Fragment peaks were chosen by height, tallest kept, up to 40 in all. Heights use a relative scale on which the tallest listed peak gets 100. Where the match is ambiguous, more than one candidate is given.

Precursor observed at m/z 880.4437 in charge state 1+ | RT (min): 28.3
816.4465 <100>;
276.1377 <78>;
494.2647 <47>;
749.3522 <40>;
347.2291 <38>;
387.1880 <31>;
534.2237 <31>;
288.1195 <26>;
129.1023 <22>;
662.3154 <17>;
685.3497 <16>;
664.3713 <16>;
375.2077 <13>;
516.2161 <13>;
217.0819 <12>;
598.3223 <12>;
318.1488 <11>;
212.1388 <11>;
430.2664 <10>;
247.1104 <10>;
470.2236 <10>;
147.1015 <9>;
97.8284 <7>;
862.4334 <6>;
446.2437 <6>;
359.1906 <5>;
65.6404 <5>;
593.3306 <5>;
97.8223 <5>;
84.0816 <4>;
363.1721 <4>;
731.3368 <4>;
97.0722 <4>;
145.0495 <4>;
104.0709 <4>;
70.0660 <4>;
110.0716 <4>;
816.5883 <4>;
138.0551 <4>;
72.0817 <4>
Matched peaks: [(72.0817, "immonium V"), (84.0816, "immonium K-NH3"), (217.0819, "b2"), (247.1104, "internal-VM(ox)"), (276.1377, "internal-M(ox)K"), (288.1195, "b3"), (318.1488, "internal-AVM(ox)"), (347.2291, "y3"), (359.1906, "a4"), (363.1721, "internal-M(ox)KS"), (375.2077, "internal-VM(ox)K"), (387.1880, "b4"), (430.2664, "y4-CH4SO"), (446.2437, "internal-AVM(ox)K"), (470.2236, "b5-CH4SO"), (494.2647, "y4"), (516.2161, "b5-H2O"), (534.2237, "b5"), (593.3306, "y5"), (598.3223, "b6-CH4SO"), (662.3154, "b6"), (664.3713, "y6"), (685.3497, "b7-CH4SO"), (731.3368, "b7-H2O"), (749.3522, "b7"), (816.4465, "parent-CH4SO"), (862.4334, "parent-H2O")]
Likeliest peptide: SEAVM(ox)KSL (high)
Modifications: oxidation on M5 | Share of listed intensity explained: 87% | Bonds covered: 6 of 7 | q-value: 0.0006 | Protein's organism: Homo sapiens | Order not fixed by the main ion series: S1-E2

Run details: Taxonomy: Homo sapiens. The study asks how the aminopeptidase ERAP2 shapes the peptide repertoire presented by HLA-B*40:02, an MHC class I allele linked to ankylosing spondylitis. HLA-B*40:02-bound peptides from wild-type and CRISPR ERAP2-knockout C1R-B*40:02 transfectant cells were compared by label-free quantitative LC-MS/MS, with three independent preparations per cell line. Sample conditions: strain: HMy2.C1R transfected with HLA-B*40:02; material: B lymphoblastoid cells; extract: HLA class I-bound peptides (W6/32 immunoaffinity, acid elution). There was no protease digestion in this experiment. The fragmentation method was HCD, and the measurements were made on Q Exactive.